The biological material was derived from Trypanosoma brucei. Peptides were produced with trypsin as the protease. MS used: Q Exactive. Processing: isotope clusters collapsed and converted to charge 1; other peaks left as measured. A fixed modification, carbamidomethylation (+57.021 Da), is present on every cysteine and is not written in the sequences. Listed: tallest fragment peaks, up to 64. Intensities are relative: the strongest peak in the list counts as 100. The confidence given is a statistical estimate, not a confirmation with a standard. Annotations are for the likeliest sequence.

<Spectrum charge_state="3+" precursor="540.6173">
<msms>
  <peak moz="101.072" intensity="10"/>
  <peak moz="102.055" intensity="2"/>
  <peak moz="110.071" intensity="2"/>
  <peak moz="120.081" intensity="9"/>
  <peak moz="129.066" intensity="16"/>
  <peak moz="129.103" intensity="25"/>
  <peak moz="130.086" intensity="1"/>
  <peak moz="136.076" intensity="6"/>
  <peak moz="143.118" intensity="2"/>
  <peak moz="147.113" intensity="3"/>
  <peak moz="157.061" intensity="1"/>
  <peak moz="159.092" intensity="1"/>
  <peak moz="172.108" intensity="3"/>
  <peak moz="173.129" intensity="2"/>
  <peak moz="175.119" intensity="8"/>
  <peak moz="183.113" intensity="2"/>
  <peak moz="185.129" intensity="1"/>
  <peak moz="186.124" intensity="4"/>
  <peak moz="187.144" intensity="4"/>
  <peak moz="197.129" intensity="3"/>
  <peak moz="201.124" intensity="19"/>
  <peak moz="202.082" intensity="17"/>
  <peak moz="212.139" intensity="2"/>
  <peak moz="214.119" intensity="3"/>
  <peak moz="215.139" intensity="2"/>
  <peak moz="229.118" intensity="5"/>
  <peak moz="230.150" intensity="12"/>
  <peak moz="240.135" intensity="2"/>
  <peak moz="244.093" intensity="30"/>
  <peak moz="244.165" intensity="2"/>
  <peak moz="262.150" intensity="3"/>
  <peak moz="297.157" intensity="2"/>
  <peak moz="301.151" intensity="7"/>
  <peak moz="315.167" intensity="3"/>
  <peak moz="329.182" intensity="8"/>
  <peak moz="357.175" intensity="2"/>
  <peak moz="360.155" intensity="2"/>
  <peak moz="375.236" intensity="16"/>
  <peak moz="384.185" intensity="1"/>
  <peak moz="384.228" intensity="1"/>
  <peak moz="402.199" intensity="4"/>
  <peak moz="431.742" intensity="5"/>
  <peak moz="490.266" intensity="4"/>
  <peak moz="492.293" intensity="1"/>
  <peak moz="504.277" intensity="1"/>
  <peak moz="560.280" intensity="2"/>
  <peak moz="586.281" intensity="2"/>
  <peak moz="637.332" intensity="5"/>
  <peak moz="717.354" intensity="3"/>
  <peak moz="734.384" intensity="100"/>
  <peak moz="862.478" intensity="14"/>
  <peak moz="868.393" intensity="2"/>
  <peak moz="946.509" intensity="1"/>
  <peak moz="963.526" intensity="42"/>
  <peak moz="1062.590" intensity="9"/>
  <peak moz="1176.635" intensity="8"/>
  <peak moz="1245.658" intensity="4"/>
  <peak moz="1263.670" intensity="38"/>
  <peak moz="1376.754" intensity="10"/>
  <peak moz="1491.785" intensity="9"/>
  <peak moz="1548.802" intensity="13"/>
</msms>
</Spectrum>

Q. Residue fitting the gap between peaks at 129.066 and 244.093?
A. With a residue mass of 115.027, aspartate (D) matches the gap of 115.027.

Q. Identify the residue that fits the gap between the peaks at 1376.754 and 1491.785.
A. It works out to 115.031, which fits aspartate (D) (residue mass 115.027).

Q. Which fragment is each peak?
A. y1 +R = 175.119 | y2 +S = 262.150 | y3 +I = 375.236 | y4 +D = 490.266 | y5 +F = 637.332 | y6 +P = 734.384 | y7 +K = 862.478 | y7²⁺ = 431.742 | y8 +T = 963.526 | y9 +V = 1062.590 | y10 +N = 1176.635 | y11 +S = 1263.670 | y12 +I = 1376.754 | y13 +D = 1491.785 | y14 +G = 1548.802 | b2 +AG = 129.066 | b3 +D = 244.093 | b4 +I = 357.175 | y6-NH3 = 717.354 | y8-NH3 = 946.509 | y11-H2O = 1245.658 | a2 = 101.072 | a4 = 329.182 | internal IS-CO = 173.129 | internal IS-H2O = 183.113 | internal NV-CO = 186.124 | internal IS = 201.124 | internal SN = 202.082 | internal TK-H2O = 212.139 | internal NV = 214.119 | internal DI = 229.118 | internal TK = 230.150 | internal ISN-H2O = 297.157 | internal SNV = 301.151 | internal ISN = 315.167 | internal PFD = 360.155 | internal SNVT = 402.199 | imm. F = 120.081

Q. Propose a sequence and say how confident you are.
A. AGDISNVTKPFDISR (very high, 99%)